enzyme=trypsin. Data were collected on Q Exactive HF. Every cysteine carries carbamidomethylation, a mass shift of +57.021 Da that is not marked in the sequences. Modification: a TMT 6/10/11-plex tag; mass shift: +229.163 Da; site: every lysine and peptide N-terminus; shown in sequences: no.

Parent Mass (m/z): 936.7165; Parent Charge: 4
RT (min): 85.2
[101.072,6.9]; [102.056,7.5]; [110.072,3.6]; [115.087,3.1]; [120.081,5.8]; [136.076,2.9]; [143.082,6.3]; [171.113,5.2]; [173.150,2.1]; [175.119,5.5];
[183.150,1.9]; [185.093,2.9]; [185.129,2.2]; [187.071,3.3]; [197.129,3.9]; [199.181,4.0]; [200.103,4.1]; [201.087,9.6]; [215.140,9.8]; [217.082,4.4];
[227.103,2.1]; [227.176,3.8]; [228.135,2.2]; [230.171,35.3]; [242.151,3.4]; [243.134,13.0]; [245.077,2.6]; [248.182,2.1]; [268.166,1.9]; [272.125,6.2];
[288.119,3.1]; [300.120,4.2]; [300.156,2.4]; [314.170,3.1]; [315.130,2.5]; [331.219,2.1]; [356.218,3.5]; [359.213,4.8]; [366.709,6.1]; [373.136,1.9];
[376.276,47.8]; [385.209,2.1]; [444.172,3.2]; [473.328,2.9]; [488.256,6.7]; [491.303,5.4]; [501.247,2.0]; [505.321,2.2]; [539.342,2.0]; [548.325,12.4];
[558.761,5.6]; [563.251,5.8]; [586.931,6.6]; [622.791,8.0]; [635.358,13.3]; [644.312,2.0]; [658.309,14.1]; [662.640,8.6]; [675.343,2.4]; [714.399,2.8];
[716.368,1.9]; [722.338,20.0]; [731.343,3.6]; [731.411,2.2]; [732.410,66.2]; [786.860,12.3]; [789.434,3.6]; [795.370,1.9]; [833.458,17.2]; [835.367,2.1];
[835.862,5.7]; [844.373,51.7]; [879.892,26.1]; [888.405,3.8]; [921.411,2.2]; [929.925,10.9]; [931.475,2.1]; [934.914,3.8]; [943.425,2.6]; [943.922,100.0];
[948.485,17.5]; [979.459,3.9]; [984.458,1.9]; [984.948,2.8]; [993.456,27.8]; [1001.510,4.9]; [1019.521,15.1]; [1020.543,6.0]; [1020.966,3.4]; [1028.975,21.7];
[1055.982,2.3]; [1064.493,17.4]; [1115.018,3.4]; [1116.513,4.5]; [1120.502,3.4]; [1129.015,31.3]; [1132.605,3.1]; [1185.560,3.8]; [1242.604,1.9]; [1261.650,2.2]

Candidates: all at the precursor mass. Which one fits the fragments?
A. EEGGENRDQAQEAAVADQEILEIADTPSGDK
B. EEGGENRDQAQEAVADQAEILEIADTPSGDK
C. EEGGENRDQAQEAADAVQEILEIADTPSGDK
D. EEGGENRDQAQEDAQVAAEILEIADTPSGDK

Selected: D, EEGGENRDQAQEDAQVAAEILEIADTPSGDK.

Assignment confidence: secure, 99%
Interpreted peaks: y1 (376.276), y2 (491.303), y3 (548.325), y4 (635.358), y5 (732.410), y5²⁺ (366.709), y6 (833.458), y7 (948.485), y8 (1019.521), y9 (1132.605), y10 (1261.650), b1 (359.213), b2 (488.256), b5 (731.343), b7²⁺ (501.247), b8 (1116.513), b8²⁺ (558.761), b9²⁺ (622.791), b10²⁺ (658.309), b11²⁺ (722.338), b12²⁺ (786.860), b13²⁺ (844.373), b14²⁺ (879.892), b15²⁺ (943.922), b16²⁺ (993.456), b17²⁺ (1028.975), b18²⁺ (1064.493), b19²⁺ (1129.015), b20²⁺ (1185.560), y5-H2O (714.399), y8-H2O (1001.510), y18-NH3²⁺ (1020.543), b7-NH3 (984.458), b13-H2O²⁺ (835.367), b13-NH3²⁺ (835.862), b15-H2O²⁺ (934.914), b16-NH3²⁺ (984.948), b18-NH3²⁺ (1055.982), b19-NH3²⁺ (1120.502), a1 (331.219), internal AA-CO (115.087), internal AA (143.082), internal VA (171.113), internal PS (185.093), internal IA (185.129), internal EG (187.071), internal IL-CO (199.181), internal QA (200.103), internal AE (201.087), internal EI-CO (215.140), internal DT (217.082), internal IL (227.176), internal QV (228.135), internal VAA (242.151), internal EI (243.134), internal ED (245.077), internal AAE (272.125), internal ADT (288.119), internal IAD (300.156), internal AEI (314.170), internal DQA (315.130), internal EIL (356.218), internal QED (373.136), internal AAEI (385.209), internal AQED (444.172), immonium Q (101.072), immonium E (102.056), cleaved tag (230.171)